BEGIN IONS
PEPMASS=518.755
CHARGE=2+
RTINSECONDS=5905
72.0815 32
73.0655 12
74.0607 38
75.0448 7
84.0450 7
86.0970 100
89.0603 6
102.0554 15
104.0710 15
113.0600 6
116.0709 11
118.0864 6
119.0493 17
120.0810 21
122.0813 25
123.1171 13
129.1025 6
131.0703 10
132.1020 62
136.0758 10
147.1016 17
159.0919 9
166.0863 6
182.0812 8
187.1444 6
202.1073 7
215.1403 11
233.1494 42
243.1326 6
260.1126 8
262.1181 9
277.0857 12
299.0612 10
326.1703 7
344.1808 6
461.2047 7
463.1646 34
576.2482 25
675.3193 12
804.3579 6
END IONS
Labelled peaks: 132.1020 is y1; 233.1494 is y2; 277.0857 is b2; 463.1646 is b3; 576.2482 is b4; 675.3193 is b5; 804.3579 is b6; 215.1403 is y2-H2O; 344.1808 is y3-H2O; 72.0815 is immonium V; 74.0607 is immonium T; 84.0450 is immonium E-H2O; 86.0970 is immonium L/I; 102.0554 is immonium E; 159.0919 is immonium W
Best hit: M(ox)EWLVETL 0.99
Modifications: oxidation on M1
Calculated monoisotopic mass: 1035.4947 Da
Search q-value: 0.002
Source protein: ADP-ribosylation factor-like protein 1 (ARL1, P40616)
Residues: 170-177
Measured neutral mass: 1035.495 Da
Order not fixed by the main ion series: M1-E2

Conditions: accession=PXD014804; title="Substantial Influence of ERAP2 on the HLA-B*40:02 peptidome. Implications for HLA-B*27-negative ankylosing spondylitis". Taxonomy: Homo sapiens. HLA class I peptides immunopurified from 1x10^9 cells with W6/32 antibody, eluted with 1% TFA, 5 kDa filtered; Reprosil C18-Aqua capillary column, 180 min 7-40% acetonitrile gradient, Q Exactive Plus data-dependent MS/MS. The sample: strain: HMy2.C1R transfected with HLA-B*40:02; material: B lymphoblastoid cells; extract: HLA class I-bound peptides (W6/32 immunoaffinity, acid elution). Digestion: none; peptides measured without protease treatment. Fragmentation was carried out by HCD.